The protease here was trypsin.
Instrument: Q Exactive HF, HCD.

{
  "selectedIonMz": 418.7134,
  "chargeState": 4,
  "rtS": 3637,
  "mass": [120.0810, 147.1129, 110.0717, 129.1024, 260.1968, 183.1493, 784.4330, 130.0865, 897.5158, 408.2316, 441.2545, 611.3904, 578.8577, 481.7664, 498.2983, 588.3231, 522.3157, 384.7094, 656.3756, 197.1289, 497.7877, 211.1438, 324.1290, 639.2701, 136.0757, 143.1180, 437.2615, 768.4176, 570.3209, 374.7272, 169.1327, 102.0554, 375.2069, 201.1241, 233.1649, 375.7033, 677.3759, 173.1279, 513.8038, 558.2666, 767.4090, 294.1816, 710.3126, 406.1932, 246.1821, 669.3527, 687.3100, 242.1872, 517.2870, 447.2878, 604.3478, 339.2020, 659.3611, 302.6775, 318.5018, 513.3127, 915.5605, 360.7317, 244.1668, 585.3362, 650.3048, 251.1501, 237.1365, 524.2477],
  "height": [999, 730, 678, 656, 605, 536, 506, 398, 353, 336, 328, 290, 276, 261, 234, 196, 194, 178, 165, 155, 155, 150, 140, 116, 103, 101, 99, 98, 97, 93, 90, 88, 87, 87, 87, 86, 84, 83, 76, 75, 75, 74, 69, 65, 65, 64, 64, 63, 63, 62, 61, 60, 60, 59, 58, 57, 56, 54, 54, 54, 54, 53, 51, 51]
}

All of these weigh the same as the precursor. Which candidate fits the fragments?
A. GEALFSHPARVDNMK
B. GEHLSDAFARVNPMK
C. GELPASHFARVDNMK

The answer is B. The counts of b and y ions that match are 1 for A, 10 for B and 1 for C.

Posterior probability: 99%
Peak identities: {"y1": 147.11, "y3": 375.21, "y5": 588.32, "y7++": 408.23, "y8++": 481.77, "y9++": 517.29, "b3": 324.13, "b5": 524.25, "b6": 639.27, "b7": 710.31, "y1-H2O": 129.10, "y1-NH3": 130.09, "internal ARVN": 441.25, "Imm-E": 102.06, "Imm-H": 110.07, "Imm-F": 120.08}